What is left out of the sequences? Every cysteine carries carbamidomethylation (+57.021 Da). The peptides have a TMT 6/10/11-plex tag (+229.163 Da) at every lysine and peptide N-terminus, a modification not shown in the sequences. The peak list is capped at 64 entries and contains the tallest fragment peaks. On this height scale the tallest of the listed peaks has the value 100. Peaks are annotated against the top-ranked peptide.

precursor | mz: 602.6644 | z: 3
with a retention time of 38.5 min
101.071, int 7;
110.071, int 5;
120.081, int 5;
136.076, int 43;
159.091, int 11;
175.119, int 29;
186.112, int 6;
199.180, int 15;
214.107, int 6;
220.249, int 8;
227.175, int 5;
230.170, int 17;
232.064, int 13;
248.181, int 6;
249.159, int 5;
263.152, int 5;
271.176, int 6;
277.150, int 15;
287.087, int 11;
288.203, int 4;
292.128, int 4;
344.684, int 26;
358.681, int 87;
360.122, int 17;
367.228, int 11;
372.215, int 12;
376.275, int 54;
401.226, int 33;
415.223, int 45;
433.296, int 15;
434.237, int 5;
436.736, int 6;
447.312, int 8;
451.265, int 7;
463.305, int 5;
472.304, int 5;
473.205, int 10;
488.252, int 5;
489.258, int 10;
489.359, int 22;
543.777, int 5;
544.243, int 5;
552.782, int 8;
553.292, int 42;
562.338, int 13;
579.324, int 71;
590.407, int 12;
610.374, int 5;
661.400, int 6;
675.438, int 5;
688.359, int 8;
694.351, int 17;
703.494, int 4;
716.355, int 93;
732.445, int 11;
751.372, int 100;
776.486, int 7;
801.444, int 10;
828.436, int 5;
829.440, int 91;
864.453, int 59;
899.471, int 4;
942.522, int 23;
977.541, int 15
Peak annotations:
ion	m/z
y7	751.372
b4	716.355
b5	829.440
b4++	358.681
y5	579.324
y8	864.453
b5++	415.223
immonium Y	136.076
b3	553.292
y1	175.119
b6	942.522
y6	694.351
tag ion	230.170
internal-LI-CO	199.180
b3++	277.150
y9	977.541
b1	367.228
a5	801.444
a4	688.359
y3	451.265
y2-NH3	271.176
y3-NH3	434.237
immonium H	110.071
internal-LI	227.175
internal-GAY	292.128
y2	288.203
Putative IDs: {"HGEYLILGDGAYLR": "99%"}
Modifications: only the fixed ones; Chemical formula: C80[13C]4H129N20[15N]O23; Calculated monoisotopic mass: 1804.9675 Da; Precursor mass error: +2.2 ppm; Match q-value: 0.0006; From protein: Uncharacterized protein (DQK91_11690, A0A6P1ZI58); Taxon: Oceanidesulfovibrio marinus; Residues the ladder does not order: G2-E3, G10-A11

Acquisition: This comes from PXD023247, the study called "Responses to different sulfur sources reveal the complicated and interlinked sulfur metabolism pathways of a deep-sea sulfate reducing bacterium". The analysed material came from Oceanidesulfovibrio marinus. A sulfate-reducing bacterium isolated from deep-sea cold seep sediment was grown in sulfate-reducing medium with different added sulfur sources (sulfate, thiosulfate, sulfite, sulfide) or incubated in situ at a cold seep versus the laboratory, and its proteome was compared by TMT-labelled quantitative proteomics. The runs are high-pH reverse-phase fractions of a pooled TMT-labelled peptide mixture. Experimental condition: run type: fraction series; strain: CS1; material: cells. enzyme=trypsin. Instrument = Q Exactive Plus; fragmentation = HCD.